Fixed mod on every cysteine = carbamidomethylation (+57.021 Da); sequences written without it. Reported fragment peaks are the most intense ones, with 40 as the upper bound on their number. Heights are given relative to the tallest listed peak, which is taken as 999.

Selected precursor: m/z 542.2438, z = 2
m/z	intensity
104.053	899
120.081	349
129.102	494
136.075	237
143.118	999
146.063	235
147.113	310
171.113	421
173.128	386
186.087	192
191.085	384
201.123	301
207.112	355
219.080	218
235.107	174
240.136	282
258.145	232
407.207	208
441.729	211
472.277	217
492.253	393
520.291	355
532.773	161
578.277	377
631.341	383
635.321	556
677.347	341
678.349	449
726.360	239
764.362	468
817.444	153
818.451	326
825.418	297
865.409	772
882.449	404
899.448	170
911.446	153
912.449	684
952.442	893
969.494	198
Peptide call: MSTEDIMTR
ID confidence: confident, 99%
Mods: none; Calculated mass: 1082.4736 Da; Precursor mass error: -0.5 ppm; Matched intensity: 32%; Bond coverage: 6 of 8; Precursor neutral mass: 1082.473 Da; Order not shown by the fragments: M7-R9
Assigned peaks:
104.053	899	Imm-M
120.081	349	unknown
129.102	494	unknown
136.075	237	unknown
143.118	999	unknown
146.063	235	unknown
147.113	310	unknown
171.113	421	unknown
173.128	386	unknown
186.087	192	unknown
191.085	384	a2
201.123	301	unknown
207.112	355	unknown
219.080	218	b2
235.107	174	unknown
240.136	282	unknown
258.145	232	unknown
407.207	208	y3
441.729	211	unknown
472.277	217	unknown
492.253	393	unknown
520.291	355	y4
532.773	161	unknown
578.277	377	unknown
631.341	383	unknown
635.321	556	y5
677.347	341	unknown
678.349	449	unknown
726.360	239	unknown
764.362	468	y6
817.444	153	unknown
818.451	326	unknown
825.418	297	unknown
865.409	772	y7
882.449	404	unknown
899.448	170	unknown
911.446	153	unknown
912.449	684	unknown
952.442	893	y8
969.494	198	unknown
Probable second peptide in the scan: GLSFVSQSEK/2 at m/z 541.28, with y1 147.11, b2 171.11, b3 258.15, y5 578.28, y6 677.35, y8 911.45

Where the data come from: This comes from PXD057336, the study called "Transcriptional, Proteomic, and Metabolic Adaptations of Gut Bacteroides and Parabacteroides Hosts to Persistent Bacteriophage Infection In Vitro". Proteins were cut into peptides with trypsin. Which instrument and fragmentation? Orbitrap Exploris 480 and HCD.